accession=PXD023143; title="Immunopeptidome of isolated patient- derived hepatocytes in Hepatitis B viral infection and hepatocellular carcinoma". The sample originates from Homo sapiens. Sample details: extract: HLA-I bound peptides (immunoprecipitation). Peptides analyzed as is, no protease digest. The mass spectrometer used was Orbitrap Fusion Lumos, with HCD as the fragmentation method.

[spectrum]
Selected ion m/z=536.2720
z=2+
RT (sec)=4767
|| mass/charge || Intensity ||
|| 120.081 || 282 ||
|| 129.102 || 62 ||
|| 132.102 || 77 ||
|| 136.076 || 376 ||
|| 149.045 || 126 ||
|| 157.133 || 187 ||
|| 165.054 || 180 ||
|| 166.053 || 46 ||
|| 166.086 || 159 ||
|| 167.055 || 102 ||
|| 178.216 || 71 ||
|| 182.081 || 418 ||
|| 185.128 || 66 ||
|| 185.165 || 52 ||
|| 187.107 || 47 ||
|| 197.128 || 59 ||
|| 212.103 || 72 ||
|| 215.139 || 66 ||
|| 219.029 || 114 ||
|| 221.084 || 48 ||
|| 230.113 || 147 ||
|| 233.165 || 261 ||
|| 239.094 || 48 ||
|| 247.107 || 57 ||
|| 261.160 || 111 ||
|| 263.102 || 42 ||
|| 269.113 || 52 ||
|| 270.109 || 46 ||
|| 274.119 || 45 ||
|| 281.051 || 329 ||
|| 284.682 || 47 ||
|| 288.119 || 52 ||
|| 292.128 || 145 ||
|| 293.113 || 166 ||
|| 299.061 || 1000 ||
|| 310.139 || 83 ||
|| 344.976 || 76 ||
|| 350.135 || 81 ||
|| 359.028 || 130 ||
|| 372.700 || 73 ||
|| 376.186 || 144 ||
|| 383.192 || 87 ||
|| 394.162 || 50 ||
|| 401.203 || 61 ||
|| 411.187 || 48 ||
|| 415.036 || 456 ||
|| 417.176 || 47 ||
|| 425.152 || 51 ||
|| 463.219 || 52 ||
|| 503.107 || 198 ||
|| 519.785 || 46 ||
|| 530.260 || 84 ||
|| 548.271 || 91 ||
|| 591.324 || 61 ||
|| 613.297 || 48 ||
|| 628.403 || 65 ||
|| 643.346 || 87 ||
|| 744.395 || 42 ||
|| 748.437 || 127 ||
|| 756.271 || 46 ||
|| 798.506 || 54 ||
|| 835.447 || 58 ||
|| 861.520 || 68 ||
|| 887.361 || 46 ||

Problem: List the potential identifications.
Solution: LFDATLTQY
Match probability: 99%
Other candidates: n/a

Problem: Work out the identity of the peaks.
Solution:
* 120.08 = immonium F
* 136.08 = immonium Y
* 182.08 = y1
* 233.17 = a2
* 261.16 = b2
* 270.11 = int(DAT-H2O)
* 288.12 = int(DAT)
* 292.13 = y2-H2O
* 293.11 = y2-NH3
* 310.14 = y2
* 376.19 = b3
* 394.16 = y3-NH3
* 401.20 = int(DATL)
* 411.19 = y3
* 530.26 = b5-H2O
* 548.27 = b5
* 643.35 = b6-H2O
* 744.40 = b7-H2O

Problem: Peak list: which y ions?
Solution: y1, y2 and y3.

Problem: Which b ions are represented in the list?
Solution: b2, b3 and b5.

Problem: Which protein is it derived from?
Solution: Tetratricopeptide repeat protein 38 (TTC38, Q5R3I4), residues 30 to 38.